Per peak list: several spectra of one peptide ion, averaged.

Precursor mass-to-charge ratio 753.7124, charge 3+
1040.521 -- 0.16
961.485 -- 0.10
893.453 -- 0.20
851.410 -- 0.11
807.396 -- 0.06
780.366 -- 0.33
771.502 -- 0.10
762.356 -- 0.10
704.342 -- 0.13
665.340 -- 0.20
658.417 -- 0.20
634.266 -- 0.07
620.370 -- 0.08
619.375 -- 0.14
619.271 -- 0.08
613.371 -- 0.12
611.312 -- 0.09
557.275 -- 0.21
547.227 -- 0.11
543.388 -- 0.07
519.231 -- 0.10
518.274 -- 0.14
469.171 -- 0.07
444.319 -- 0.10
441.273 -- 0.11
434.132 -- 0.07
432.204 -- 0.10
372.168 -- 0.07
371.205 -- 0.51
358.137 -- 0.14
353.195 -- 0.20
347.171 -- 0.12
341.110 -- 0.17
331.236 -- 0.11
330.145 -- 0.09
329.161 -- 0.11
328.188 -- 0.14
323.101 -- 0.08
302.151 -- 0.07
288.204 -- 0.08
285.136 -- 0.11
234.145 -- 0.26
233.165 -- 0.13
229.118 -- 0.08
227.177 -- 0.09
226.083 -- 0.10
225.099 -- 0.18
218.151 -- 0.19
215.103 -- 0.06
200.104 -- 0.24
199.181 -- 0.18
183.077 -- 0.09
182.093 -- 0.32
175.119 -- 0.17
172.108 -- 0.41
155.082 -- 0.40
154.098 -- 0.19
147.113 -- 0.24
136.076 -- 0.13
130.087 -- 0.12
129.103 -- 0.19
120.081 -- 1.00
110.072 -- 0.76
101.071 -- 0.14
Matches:
#1 M[+15.9949]SKSTAEIRQAFLDFFHSK, very high
Modifications: oxidation on M1
Elemental formula: C101H155N27O30S
Calculated mass: 2258.1154 Da
Explained intensity: 56%
Bonds covered: 8 of 18
Source protein: Alanine--tRNA ligase (alaS, P00957)
Taxon: Escherichia coli
Residues the ladder does not order: M1-A11
Peak assignments: 101.07 -> immonium Q | 110.07 -> immonium H | 120.08 -> immonium F | 129.10 -> y1-H2O | 130.09 -> y1-NH3 | 147.11 -> y1 | 172.11 -> internal QA-CO | 200.10 -> internal QA | 225.10 -> internal HS | 229.12 -> internal LD | 234.15 -> y2 | 285.14 -> internal FH | 347.17 -> internal QAF | 353.20 -> y3-H2O | 371.21 -> y3 | 372.17 -> internal FHS | 432.20 -> internal FFH | 518.27 -> y4 | 519.23 -> internal FFHS | 547.23 -> internal DFFH | 611.31 -> y10-H2O++ | 665.34 -> y5 | 762.36 -> y6-H2O | 780.37 -> y6 | 893.45 -> y7 | 1040.52 -> y8

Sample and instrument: The specimen is from Escherichia coli. Fragmentation used: HCD.